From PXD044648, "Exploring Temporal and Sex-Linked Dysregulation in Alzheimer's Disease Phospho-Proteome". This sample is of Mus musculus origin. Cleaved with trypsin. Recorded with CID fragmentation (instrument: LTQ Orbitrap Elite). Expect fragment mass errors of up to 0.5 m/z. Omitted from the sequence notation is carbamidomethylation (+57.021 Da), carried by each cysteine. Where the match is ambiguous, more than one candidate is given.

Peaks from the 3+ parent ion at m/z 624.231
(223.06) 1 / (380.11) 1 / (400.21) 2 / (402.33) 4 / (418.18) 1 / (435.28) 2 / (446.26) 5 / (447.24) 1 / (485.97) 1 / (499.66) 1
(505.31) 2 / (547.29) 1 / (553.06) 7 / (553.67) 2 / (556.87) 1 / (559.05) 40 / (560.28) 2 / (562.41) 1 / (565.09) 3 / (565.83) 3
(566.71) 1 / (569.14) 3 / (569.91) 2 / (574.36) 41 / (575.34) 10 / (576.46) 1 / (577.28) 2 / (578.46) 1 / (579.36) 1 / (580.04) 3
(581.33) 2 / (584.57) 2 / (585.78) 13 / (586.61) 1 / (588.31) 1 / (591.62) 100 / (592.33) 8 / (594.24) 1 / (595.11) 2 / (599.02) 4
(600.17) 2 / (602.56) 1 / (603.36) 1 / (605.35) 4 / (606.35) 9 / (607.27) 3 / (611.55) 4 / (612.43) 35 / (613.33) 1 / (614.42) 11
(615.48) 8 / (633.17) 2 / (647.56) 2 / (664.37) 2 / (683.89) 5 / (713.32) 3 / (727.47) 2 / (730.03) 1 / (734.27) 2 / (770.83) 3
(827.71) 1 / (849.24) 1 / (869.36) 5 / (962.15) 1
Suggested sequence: SENSSTQS(ph)S(ph)PEMPTTK - 99%
Chemical formula: C67H113N19O37P2S; Explained intensity: 46%; Bonds covered: 7 of 15; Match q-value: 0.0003; Source protein: Rap1 GTPase-activating protein 1 (Rap1gap, A2ALS5); Protein positions: 534-549; Taxon: Mus musculus
Assigned peaks:
parent-H3PO4+++: 591.62
b10-H2O++: 574.36
b6+: 606.35
y11++: 683.89
y4+: 446.26
b11-H3PO4++: 599.02
y9++: 569.14
y13++: 770.83
b6+ 13C: 607.27
y12++: 727.47
y5+: 577.28
y4+ 13C: 447.24
y5+ 13C: 578.46